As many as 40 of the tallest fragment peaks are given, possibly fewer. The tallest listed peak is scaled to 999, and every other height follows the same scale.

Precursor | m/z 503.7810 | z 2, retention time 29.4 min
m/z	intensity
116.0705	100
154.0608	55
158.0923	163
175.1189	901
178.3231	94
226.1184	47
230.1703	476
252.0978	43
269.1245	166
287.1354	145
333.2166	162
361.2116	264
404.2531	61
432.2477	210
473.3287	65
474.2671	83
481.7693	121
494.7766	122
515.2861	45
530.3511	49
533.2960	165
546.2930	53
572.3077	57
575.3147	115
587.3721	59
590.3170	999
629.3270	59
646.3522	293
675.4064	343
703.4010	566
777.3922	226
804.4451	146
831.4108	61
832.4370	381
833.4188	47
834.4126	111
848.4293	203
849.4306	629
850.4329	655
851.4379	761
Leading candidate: [+229.1629]-MATGLER
Estimated confidence: 99%
Modified residues: a TMT 6/10/11-plex tag on the N-terminus
Molecular formula: C39[13C]4H76N11[15N]O13S
Precursor mass error: -0.6 ppm
Bonds covered: 6 of 6
Observed mass: 1005.547 Da
Residues the ladder does not order: none
Peak labels: {"y1 +R": 175.1189, "y4 +GLE": 474.2671, "y5 +T": 575.3147, "y6 +A": 646.3522, "b1 +[+229.1629]-M": 361.2116, "b2 +A": 432.2477, "b3 +T": 533.2960, "b4 +G": 590.3170, "b5 +L": 703.4010, "b6 +E": 832.4370, "y1-NH3": 158.0923, "y2-NH3": 287.1354, "y6-NH3": 629.3270, "b3-H2O": 515.2861, "b4-H2O": 572.3077, "a1": 333.2166, "a2": 404.2531, "a5": 675.4064, "a6": 804.4451, "prec-H2O²⁺": 494.7766, "intact tag": 230.1703}

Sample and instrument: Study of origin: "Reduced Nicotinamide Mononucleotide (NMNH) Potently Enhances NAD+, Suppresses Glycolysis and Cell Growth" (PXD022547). The material is from Homo sapiens. Recorded for this sample: material: cultured cells. The peptides come from proteins digested with trypsin. MS instrument: Orbitrap Fusion Lumos | fragmentation: HCD.